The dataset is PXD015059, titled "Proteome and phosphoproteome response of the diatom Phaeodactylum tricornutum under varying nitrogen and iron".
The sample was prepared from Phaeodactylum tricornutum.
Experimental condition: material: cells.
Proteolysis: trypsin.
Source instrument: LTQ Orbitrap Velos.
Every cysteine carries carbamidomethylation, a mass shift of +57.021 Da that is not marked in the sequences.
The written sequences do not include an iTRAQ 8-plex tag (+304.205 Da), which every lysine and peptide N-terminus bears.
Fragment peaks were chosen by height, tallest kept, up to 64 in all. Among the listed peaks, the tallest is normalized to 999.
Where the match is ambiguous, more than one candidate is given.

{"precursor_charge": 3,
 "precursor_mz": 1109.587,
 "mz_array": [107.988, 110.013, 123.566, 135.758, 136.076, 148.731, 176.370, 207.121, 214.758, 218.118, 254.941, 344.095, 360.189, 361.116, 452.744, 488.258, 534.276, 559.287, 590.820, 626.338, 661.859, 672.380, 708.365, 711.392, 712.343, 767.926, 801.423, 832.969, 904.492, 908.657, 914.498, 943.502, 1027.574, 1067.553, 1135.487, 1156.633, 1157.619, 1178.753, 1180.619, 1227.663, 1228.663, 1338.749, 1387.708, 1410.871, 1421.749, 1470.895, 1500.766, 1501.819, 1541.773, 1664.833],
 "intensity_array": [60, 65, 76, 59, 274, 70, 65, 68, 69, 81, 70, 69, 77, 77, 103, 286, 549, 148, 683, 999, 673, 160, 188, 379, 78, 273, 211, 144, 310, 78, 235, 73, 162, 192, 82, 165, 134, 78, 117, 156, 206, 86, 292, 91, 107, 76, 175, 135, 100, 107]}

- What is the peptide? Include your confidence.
  M(ox)GAGAPVYLAAVLEYLCAEILELAGNAAR (confident, 99%)

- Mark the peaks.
  y5 488.258
y6 559.287
y7 672.380
y8 801.423
y9 914.498
y10 1027.574
y11 1156.633
y12 1227.663
y13 1387.708
y14 1500.766
b5 708.365
b7 904.492
b8 1067.553
b9 1180.619
b12 1421.749
int PVY 360.189
int CAE 361.116
imm. Y 136.076
y12 M+1 1228.663

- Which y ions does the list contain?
  y5, y6, y7, y8, y9, y10, y11, y12, y13 and y14.

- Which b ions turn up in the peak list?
  b5, b7, b8, b9 and b12.

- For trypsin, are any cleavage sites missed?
  There are none.